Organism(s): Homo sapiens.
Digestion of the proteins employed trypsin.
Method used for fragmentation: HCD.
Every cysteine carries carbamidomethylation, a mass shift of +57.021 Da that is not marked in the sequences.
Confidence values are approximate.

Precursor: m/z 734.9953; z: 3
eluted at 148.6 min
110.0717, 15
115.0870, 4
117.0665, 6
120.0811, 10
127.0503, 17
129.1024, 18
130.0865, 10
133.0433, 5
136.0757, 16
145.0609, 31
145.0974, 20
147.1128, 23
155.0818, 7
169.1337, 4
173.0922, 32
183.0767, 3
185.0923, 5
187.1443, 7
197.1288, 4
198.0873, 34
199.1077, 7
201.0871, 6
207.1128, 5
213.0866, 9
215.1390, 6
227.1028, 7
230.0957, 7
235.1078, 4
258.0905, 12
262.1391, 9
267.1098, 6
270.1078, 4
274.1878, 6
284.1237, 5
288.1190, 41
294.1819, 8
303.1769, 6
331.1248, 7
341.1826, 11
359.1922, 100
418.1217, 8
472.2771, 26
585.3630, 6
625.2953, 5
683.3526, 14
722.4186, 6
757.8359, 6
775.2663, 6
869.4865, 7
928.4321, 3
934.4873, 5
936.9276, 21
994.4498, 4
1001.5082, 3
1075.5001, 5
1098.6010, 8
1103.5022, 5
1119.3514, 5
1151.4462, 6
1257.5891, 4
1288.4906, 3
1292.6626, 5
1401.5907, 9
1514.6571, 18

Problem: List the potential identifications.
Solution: [Carbamyl]-TADPCCYGHTQFHLLPDK
Conf.: 99%

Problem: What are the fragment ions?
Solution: Imm-H at 110.0717; a1 at 117.0665; Imm-F at 120.0811; y1-18 at 129.1024; y1-17 at 130.0865; Imm-C(cam) at 133.0433; Imm-Y at 136.0757; b1 at 145.0609; y1 at 147.1128; internal DP-28 at 185.0923; b2-18 at 198.0873; internal DP at 213.0866; internal PC-28 at 230.0957; internal PC at 258.0905; y2 at 262.1391; internal ADP at 284.1237; b3 at 331.1248; y3-18 at 341.1826; y3 at 359.1922; internal PCC at 418.1217; y4 at 472.2771; y5 at 585.3630; y6 at 722.4186; internal PCCYGH at 775.2663; y7 at 869.4865; y15^2 at 936.9276; y16^2 at 994.4498; y9 at 1098.6010; y11 at 1292.6626

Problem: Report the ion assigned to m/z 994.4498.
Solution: m/z 994.4498 is assigned as y16^2, that is, the last 16 residues (DPCCYGHTQFHLLPDK), charge 2+.

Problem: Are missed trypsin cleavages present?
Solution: Missed sites: 0.